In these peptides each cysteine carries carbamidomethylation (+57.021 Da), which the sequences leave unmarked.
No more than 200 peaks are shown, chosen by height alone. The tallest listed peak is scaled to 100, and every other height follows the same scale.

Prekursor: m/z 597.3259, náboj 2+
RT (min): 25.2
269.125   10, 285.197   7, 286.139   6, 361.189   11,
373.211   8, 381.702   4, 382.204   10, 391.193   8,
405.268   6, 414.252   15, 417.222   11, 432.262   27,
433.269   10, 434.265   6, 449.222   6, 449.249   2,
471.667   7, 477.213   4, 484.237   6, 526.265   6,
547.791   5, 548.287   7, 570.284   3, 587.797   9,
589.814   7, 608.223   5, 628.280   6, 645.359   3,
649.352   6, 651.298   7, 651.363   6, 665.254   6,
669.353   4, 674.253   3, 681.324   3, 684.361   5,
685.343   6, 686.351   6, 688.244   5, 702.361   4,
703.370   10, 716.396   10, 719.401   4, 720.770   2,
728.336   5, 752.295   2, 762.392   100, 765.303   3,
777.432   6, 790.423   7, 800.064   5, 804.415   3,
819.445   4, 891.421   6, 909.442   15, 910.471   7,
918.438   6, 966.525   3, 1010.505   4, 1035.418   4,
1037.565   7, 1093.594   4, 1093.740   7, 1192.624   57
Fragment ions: 417.22 y(4), 762.39 y(7), 381.70 y(7)^2, 909.44 y(8), 1037.57 y(9), 547.79 y(10)^2, 285.20 b(3), 432.26 b(4), 777.43 b(7), 414.25 b(4)-H2O, 433.27 b(4)+i
Sequence: VGKFPFTANGR
Match confidence: very high
Next best: nothing close
Modifications: none
Chemical formula: C55H84N16O14
Monoisotopic mass: 1192.6353 Da
Mass error: +1.6 ppm
Share of listed intensity explained: 37%
Bonds covered: 5 of 10
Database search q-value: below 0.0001
From protein: Dihydrolipoyl dehydrogenase (lpdA-2, Q57AY0)
Position in protein: 377-387
Measured neutral mass: 1192.637 Da
Stretches of unproven order: P5-T7, A8-R11

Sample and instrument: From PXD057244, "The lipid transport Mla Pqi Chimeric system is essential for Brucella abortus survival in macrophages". Organism: Brucella abortus. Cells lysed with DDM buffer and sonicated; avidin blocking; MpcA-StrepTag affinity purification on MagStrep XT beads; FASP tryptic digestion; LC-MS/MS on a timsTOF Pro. Sample details: material: cell lysate; extract: Strep-tag affinity pull-down of MpcA (MagStrep XT beads). Protein digestion was performed with trypsin. The instrument used was timsTOF Pro.